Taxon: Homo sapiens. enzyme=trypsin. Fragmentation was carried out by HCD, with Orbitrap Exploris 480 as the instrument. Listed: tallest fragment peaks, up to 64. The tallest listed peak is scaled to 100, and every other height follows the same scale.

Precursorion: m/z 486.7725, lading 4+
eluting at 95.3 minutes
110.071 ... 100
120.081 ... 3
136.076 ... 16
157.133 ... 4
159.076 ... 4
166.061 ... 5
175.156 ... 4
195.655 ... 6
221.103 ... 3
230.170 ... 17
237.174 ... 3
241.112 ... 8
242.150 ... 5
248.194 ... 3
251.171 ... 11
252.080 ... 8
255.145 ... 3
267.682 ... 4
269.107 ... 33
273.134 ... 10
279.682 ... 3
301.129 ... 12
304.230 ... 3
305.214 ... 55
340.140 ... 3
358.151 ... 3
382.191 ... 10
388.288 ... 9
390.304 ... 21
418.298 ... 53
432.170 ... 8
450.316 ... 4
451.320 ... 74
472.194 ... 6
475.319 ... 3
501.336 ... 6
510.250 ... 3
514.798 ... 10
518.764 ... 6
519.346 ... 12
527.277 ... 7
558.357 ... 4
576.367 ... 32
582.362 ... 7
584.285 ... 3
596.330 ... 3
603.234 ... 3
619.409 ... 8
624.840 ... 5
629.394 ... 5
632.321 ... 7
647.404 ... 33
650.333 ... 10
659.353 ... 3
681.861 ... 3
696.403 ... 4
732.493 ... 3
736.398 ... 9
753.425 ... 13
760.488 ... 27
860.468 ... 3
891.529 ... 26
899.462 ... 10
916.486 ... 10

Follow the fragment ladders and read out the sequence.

The precursor sits at m/z 486.7725 with charge 4+, so the neutral mass is 1943.061 Da.

Start at 19.018 (water plus a proton) and follow the y series from the C-terminus:
y1 451.320: +432.302 = K(+304.21)
y2 582.362: +131.042 = M
y3 696.403: +114.041 = N
y4 753.425: +57.022 = G
y5 916.486: +163.061 = Y
Last y ion to whole peptide (MH+): 1027.58 = residues not identified by this step

From the N-terminus, the b series, with one proton (1.007) as its origin:
b1 418.298: +417.291 = L/I with the terminal +304.21
b2 519.346: +101.048 = T
b3 576.367: +57.021 = G
b4 647.404: +71.037 = A
b5 760.488: +113.084 = L/I
b6 891.529: +131.041 = M

Across the two ladders, b 891.529 to the complement of y 916.486: 137.06 = H

The matched peptide is [+304.2071]-LTGAIMHYGNMK[+304.2071], calculated mass 1943.062 Da. Note that the steps do not separate L from I.

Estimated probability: 99%
What each peak is:
  451.32 y1 +K[+304.2071]
  582.36 y2 +M
  696.40 y3 +N
  753.43 y4 +G
  916.49 y5 +Y
  527.28 y6++ +H
  418.30 b1 +[+304.2071]-L
  519.35 b2 +T
  576.37 b3 +G
  647.40 b4 +A
  760.49 b5 +I
  891.53 b6 +M
  514.80 b7++ +H
  596.33 b8++ +Y
  624.84 b9++ +G
  681.86 b10++ +N
  736.40 y4-NH3
  899.46 y5-NH3
  518.76 y6-NH3++
  584.29 y7-NH3++
  501.34 b2-H2O
  558.36 b3-H2O
  629.39 b4-H2O
  390.30 a1
  619.41 a4
  732.49 a5
  159.08 TG internal
  241.11 MH-CO internal
  242.15 GAI internal
  269.11 MH internal
  273.13 HY-CO internal
  301.13 HY internal
  358.15 HYG internal
  382.19 IMH internal
  432.17 MHY internal
  472.19 HYGN internal
  110.07 imm. H
  136.08 imm. Y
  305.21 cleaved tag